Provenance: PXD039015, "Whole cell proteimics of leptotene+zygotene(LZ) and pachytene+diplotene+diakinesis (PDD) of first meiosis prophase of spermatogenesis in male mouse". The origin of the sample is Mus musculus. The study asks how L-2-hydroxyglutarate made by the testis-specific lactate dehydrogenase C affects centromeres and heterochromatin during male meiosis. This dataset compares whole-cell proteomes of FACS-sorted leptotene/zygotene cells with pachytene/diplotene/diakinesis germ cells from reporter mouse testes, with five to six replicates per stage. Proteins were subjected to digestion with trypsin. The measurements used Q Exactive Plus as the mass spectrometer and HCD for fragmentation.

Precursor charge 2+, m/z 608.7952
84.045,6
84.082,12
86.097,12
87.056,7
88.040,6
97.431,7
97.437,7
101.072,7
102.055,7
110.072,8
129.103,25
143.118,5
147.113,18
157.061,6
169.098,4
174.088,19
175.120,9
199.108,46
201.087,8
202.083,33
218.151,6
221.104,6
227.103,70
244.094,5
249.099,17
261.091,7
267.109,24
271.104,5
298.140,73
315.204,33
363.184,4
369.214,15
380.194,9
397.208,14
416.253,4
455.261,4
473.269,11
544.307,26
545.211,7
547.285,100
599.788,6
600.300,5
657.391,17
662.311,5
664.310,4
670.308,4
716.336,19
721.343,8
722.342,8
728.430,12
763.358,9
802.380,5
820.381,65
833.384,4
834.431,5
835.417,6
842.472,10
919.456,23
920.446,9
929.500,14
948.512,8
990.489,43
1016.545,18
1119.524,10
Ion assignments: 175.120 is y1+, 547.285 is y5+, 662.311 is y6+, 763.358 is y7+, 820.381 is y8+, 919.456 is y9+, 990.489 is y10+, 1119.524 is y11+, 227.103 is b2+, 298.140 is b3+, 397.208 is b4+, 670.308 is b7+, 199.108 is a2+, 369.214 is a4+, 599.788 is parent-H2O++, 201.087 is internal-EA, 84.045 is imm(E-H2O), 88.040 is imm(D), 102.055 is imm(E)
Proposed peptide: PEAVGTDPSTSR
Assignment confidence: confident, 99%
Modifications: none
Calculated monoisotopic mass: 1215.5731 Da
Precursor error: +2.2 ppm
Intensity explained: 51%
Cleavages seen: 8 of 11
Source protein: Apoptotic chromatin condensation inducer in the nucleus (Acin1, Q9JIX8)
Organism: Mus musculus
Precursor neutral mass: 1215.576 Da
Order not fixed by the main ion series: P8-S11